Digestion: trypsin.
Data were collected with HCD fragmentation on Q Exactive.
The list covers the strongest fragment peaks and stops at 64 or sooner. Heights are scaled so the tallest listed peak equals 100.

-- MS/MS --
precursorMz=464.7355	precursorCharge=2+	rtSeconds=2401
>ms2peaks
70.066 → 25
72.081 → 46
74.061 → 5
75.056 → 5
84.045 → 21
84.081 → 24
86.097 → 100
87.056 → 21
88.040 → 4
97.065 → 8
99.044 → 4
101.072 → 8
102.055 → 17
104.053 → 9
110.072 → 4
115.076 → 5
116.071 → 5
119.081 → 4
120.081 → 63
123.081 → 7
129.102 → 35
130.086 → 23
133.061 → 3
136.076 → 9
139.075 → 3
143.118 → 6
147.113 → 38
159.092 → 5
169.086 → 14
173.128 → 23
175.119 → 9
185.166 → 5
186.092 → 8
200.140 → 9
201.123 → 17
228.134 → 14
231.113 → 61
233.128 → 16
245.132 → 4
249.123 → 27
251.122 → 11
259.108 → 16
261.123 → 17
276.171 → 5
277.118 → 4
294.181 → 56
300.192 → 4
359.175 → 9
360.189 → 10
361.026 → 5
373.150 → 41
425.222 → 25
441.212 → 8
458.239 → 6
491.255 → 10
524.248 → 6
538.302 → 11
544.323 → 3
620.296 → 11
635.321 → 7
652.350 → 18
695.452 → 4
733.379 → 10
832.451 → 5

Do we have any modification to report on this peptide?
No reportable modification.

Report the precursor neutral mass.
927.456 Da. Working: subtract the proton mass 1.00728 from the m/z, then multiply by 2.

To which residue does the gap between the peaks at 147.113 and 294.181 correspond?
The spacing of 147.068 matches phenylalanine (F), whose residue mass is 147.068.

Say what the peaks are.
147.11 y1+
294.18 y2+
425.22 y3+
538.30 y4+
652.35 y5+
277.12 b2+
129.10 y1-H2O+
130.09 y1-NH3+
276.17 y2-H2O+
635.32 y5-NH3+
259.11 b2-H2O+
373.15 b3-H2O+
102.06 a1+
249.12 a2+
200.14 int. NL-CO
228.13 int. NL
245.13 int. LM
359.18 int. NLM
84.05 Imm-E-H2O
84.08 Imm-K-NH3
86.10 Imm-L/I
87.06 Imm-N
104.05 Imm-M
120.08 Imm-F

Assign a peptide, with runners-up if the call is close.
#1 EFNLMFK (0.99)

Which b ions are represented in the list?
b2.